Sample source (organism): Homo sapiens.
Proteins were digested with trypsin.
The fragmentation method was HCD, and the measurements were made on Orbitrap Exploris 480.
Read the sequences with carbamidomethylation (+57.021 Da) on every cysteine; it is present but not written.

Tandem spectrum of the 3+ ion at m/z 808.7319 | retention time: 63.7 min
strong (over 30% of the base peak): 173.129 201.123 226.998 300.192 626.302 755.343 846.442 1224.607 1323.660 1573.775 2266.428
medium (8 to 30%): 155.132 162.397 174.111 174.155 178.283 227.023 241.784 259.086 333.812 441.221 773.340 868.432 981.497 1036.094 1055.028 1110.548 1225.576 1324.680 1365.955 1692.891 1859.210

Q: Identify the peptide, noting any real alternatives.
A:
#1 SLVESGCPASIVNELIENAHER, probability 99%

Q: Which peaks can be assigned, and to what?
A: 173.129 -> a2+; 201.123 -> b2+; 300.192 -> b3+; 441.221 -> y3+; 626.302 -> y5+; 755.343 -> y6+; 846.442 -> y15++; 868.432 -> y7+; 981.497 -> y8+; 1110.548 -> y9+; 1224.607 -> y10+; 1323.660 -> y11+

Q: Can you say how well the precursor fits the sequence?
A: Compared with the calculated m/z (808.7323), the error amounts to -0.5 ppm.

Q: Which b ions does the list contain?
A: b2 and b3.

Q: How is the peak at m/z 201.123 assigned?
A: The annotation at m/z 201.123 is b2+, which stands for the first 2 residues (SL), charge 1+.